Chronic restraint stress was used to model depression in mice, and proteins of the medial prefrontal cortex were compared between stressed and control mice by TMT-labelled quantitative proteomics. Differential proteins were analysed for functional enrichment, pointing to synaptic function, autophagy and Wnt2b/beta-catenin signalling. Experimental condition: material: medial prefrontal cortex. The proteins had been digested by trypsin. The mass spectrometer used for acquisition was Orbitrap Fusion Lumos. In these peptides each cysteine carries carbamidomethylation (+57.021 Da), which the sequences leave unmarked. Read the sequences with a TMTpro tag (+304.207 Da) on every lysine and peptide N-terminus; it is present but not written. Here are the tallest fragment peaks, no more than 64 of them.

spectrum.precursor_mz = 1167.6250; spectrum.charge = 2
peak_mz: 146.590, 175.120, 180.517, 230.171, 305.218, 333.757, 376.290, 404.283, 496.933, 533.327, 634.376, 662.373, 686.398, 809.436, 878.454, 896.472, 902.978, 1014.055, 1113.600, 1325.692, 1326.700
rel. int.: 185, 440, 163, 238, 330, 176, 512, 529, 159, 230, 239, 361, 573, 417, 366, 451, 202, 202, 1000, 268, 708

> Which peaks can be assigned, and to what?
175.120 = y1 | 686.398 = y6 | 1113.600 = y10 | 1325.692 = y12 | 404.283 = b1 | 533.327 = b2 | 662.373 = b3 | 809.436 = b4 | 896.472 = b5 | 878.454 = b5-18 | 376.290 = a1 | 634.376 = a3 | 305.218 = tag ion

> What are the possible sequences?
VEEFSLPDALNEGQVQVR
Chance of being right: 99%

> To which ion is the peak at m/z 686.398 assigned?
m/z 686.398 is labelled y6, which refers to the last 6 residues (GQVQVR), charge 1+.